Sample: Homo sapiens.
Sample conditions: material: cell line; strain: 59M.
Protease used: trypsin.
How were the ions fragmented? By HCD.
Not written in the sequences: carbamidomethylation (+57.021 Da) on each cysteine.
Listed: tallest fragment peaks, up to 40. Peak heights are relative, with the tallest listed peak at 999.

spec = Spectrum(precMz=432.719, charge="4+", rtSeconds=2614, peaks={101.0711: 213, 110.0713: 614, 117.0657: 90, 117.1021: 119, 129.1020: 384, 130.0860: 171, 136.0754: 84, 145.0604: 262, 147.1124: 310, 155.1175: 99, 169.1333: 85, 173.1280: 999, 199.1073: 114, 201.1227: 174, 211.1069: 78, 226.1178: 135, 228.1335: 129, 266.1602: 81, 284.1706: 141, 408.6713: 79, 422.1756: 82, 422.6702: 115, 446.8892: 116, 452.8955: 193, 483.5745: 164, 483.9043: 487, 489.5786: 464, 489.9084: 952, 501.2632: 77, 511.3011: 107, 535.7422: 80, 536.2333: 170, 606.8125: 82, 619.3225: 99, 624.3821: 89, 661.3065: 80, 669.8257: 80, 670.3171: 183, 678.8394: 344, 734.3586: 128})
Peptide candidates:
1. (+43.01)-TVQGSGHQEHINIHK, 99%
Molecular formula: C72H114N26O24
Monoisotopic mass: 1726.8499 Da
Explained intensity: 40%
Backbone bonds with an ion: 7 of 14
Protein match: Src substrate cortactin (CTTN, Q14247)
Residues: 43-57
Protein's organism: Homo sapiens
Observed mass: 1726.847 Da
Assigned peaks: H immonium at 110.07; y1-H2O at 129.10; y12 2+ at 678.84; y1 at 147.11; b1 at 145.06; Q immonium at 101.07; y12 3+ at 452.90; y1-NH3 at 130.09; y2 at 284.17; b2-H2O at 226.12; y13-NH3 2+ at 734.36; y4 at 511.30; a1 at 117.07; y5 at 624.38; y10 2+ at 606.81; y2-H2O at 266.16; y8-NH3 2+ at 501.26